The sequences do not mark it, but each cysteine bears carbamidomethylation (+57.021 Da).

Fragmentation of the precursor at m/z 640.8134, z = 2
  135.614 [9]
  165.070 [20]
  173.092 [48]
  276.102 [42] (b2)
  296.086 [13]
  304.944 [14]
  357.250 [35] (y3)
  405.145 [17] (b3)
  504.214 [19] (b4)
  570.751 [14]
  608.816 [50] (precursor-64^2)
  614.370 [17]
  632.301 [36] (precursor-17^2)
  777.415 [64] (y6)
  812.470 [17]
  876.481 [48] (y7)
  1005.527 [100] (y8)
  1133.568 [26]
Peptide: M[Oxidation]QEVYQEPIK [0.99]
Formula: C56H89N13O19S
Calculated monoisotopic mass: 1279.6118 Da
Source protein: Putative oxidoreductase (FEAC_05060, A0A0D8FWX2)
Position in protein: 107-116

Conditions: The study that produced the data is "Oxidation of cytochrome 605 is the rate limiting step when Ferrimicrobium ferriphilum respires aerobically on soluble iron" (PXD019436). Organism: Ferrimicrobium acidiphilum DSM 19497. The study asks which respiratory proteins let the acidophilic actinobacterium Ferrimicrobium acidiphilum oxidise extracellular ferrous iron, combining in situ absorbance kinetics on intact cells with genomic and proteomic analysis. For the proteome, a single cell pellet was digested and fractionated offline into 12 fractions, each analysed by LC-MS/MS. Conditions of this sample: strain: DSM 19497; material: cells. Digest: trypsin. Run on Orbitrap Fusion, fragmented with HCD.